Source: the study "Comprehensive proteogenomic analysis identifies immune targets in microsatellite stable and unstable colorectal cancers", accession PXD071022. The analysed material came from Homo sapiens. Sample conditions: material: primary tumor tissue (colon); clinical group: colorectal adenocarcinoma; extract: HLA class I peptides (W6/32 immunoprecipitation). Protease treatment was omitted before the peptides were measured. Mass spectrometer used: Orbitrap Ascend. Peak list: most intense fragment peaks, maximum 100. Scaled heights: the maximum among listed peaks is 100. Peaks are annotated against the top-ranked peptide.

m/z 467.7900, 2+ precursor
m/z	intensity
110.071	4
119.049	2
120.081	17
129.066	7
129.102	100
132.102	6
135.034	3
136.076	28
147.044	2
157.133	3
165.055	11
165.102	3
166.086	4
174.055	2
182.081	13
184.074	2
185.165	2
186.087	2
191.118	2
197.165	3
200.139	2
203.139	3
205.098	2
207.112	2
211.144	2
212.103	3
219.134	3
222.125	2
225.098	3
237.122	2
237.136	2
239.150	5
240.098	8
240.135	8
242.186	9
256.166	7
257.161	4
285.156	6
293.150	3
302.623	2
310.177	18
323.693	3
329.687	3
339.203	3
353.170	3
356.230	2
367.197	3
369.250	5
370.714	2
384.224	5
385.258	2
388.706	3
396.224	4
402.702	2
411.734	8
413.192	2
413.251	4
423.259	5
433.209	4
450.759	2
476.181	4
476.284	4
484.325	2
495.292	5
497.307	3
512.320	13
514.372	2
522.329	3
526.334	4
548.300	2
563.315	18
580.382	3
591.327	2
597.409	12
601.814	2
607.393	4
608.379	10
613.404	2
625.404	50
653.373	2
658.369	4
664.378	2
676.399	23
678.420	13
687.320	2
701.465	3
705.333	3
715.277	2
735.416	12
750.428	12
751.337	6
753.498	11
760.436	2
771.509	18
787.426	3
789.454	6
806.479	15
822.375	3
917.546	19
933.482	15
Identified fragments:
182.08  y1 +Y
310.18  y2 +K
423.26  y3 +L
522.33  y4 +V
678.42  y6 +GV
806.48  y7 +Q
257.16  b2 +KQ
413.25  b4 +GV
512.32  b5 +V
625.40  b6 +L
753.50  b7 +K
293.15  y2-NH3
789.45  y7-NH3
239.15  b2-H2O
240.14  b2-NH3
396.22  b4-NH3
495.29  b5-NH3
607.39  b6-H2O
608.38  b6-NH3
385.26  a4
484.33  a5
597.41  a6
256.17  internal GVV
285.16  internal QGV
369.25  internal GVVL
384.22  internal QGVV
136.08  immonium Y
Sequences that fit:
1. KQGVVLKY: 99%
Mods: none
Matched intensity: 37%
Backbone bonds with an ion: 6 of 7
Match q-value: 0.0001
Protein match: Interferon-induced, double-stranded RNA-activated protein kinase (EIF2AK2, P19525)
Residues: 20-27
Measured neutral mass: 933.565 Da